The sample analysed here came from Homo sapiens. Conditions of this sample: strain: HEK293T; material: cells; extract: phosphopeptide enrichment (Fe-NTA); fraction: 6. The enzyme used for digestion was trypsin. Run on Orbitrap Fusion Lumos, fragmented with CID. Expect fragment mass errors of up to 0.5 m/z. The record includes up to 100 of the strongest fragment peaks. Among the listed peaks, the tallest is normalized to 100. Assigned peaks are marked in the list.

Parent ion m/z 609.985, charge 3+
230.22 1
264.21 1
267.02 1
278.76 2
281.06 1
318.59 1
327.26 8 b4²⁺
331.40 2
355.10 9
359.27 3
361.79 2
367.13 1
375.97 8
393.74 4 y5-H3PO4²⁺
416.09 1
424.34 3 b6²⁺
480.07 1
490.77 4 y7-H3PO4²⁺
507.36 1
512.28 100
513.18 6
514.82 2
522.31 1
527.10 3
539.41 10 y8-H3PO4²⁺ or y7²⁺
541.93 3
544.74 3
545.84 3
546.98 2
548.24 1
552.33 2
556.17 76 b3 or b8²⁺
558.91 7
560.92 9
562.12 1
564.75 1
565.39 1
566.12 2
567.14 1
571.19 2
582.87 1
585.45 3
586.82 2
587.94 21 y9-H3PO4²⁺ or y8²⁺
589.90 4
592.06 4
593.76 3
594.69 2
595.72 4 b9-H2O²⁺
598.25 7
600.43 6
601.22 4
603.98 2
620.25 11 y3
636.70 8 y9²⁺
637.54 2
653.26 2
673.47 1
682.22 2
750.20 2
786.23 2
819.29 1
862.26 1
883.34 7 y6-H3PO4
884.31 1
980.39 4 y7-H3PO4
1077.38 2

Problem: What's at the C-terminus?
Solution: Lysine, symbol K.

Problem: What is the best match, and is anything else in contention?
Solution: [+229.1629]-TPQPPPPS[+79.9663]PPM[+15.9949]K[+229.1629] (almost certain, 99%)

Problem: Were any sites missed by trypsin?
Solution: The peptide contains none.